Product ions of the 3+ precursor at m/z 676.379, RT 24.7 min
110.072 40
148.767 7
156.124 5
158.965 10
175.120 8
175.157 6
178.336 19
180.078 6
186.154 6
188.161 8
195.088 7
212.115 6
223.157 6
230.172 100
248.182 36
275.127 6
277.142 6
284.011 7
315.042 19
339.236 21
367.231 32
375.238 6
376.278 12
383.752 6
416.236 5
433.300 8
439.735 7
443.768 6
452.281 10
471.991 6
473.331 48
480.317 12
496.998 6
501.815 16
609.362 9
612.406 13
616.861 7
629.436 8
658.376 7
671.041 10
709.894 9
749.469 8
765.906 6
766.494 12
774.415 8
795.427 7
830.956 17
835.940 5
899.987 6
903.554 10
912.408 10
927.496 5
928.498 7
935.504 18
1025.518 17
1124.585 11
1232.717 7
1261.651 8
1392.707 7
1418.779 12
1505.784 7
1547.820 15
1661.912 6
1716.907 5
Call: (+229.16)-HIEGETEVHHRPK(+229.16) (confidence 99%)
Chemical formula: C83[13C]8H145N25[15N]2O25
Calculated mass: 2026.1114 Da
Intensity explained: 64%
Cleavages seen: 10 of 12
Protein: Cadherin-18 (CDH18, Q13634)
Species: Homo sapiens
Measured neutral mass: 2026.115 Da
Residues the ladder does not order: G4-E5, T6-E7
Annotation: 376.278 (y1); 473.331 (y2); 629.436 (y3); 766.494 (y4); 383.752 (y4^2); 903.554 (y5); 452.281 (y5^2); 501.815 (y6^2); 1232.717 (y8); 616.861 (y8^2); 1418.779 (y10); 709.894 (y10^2); 1547.820 (y11); 774.415 (y11^2); 830.956 (y12^2); 367.231 (b1); 480.317 (b2); 609.362 (b3); 795.427 (b5); 1025.518 (b7); 1124.585 (b8); 1261.651 (b9); 612.406 (y3-NH3); 749.469 (y4-NH3); 375.238 (y4-NH3^2); 443.768 (y5-NH3^2); 765.906 (y11-NH3^2); 439.735 (b6-H2O^2); 339.236 (a1); 275.127 (internal-HH); 110.072 (Imm-H); 230.172 (cleaved tag)

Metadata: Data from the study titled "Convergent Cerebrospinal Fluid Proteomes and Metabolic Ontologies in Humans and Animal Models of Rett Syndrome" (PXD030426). Organisms in this study: Homo sapiens and Rattus norvegicus. Cleaved with trypsin. Precursors were fragmented using HCD; instrument: Orbitrap Fusion Lumos.